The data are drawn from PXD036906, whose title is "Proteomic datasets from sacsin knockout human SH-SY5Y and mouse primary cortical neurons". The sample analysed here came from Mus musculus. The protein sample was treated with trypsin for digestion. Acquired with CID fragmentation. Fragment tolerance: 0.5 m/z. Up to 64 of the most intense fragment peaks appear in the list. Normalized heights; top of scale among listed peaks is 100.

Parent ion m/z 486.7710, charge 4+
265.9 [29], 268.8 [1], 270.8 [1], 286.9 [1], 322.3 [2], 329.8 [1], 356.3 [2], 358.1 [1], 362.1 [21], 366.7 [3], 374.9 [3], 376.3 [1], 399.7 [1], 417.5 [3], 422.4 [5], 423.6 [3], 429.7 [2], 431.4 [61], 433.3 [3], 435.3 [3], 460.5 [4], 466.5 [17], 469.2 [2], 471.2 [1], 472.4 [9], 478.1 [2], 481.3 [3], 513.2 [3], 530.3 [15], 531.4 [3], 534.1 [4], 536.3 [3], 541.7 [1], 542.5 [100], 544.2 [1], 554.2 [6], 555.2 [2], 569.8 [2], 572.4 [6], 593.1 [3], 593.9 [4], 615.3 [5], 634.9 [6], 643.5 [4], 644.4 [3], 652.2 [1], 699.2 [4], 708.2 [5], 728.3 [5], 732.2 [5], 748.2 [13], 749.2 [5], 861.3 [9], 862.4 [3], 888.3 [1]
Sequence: [+229.1629]-MADSGGLPQVTQPGK[+229.1629]
ID confidence: 99%
Modified residues: a TMT 6/10/11-plex tag on the N-terminus and a TMT 6/10/11-plex tag on K15; Chemical formula: C78[13C]8H144N20[15N]2O26S; Calculated monoisotopic mass: 1943.0552 Da; Bonds covered: 4 of 14; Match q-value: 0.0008; Source protein: Protein NDRG4 (Ndrg4, Q8BTG7); Protein's organism: Mus musculus; Neutral mass: 1943.055 Da; Residues whose order the peaks leave open: M1-G6, P8-Q12, G14-K15
Interpreted peaks: 433.3 [y2]; 530.3 [y3]; 265.9 [y3(2+)]; 542.5 [y8(2+)]; 748.2 [b6]; 861.3 [b7]; 431.4 [b7(2+)]; 531.4 [y3+i]; 749.2 [b6+i]; 862.4 [b7+i]